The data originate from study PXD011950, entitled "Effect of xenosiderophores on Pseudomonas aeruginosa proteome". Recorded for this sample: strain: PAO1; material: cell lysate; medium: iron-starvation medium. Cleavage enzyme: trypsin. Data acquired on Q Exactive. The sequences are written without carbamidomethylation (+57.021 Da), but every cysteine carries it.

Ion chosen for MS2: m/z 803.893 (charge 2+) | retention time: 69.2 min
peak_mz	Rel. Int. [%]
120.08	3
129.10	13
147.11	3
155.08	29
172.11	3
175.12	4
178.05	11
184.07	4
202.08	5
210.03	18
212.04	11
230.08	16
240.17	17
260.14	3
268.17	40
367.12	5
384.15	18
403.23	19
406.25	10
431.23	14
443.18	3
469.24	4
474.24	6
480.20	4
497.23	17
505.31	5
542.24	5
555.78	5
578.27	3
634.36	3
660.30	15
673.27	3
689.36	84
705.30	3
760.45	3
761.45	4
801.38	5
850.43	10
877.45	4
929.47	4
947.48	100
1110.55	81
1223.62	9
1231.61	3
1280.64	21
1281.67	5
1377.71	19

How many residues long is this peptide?
It has 14 residues.

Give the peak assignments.
y1 +K 147.11, y3 +MK 406.25, y4 +V 505.31, y5 +E 634.36, y7 +SE 850.43, y8 +P 947.48, y8^2+ 474.24, y9 +Y 1110.55, y9^2+ 555.78, y10 +I 1223.62, y11 +G 1280.64, y12 +P 1377.71, y12^2+ 689.36, b2 +ND 230.08, b4 +PG 384.15, b5 +I 497.23, b6 +Y 660.30, y1-18 129.10, y8-18 929.47, b4-17 367.12, b5-17 480.20, a2 202.08, a5 469.24, internal PG 155.08, internal MK 260.14, internal PGI 268.17, internal PGIY 431.23, internal PSEE 443.18, internal PSEEV 542.24

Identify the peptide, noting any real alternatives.
NDPGIYPSEEVMKK 99%

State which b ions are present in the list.
b2, b4, b5 and b6.

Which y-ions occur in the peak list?
y1, y3, y4, y5, y7, y8, y9, y10, y11 and y12.

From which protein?
Putrescine-binding periplasmic protein SpuD (spuD, Q9I6J1), residues 328 to 341.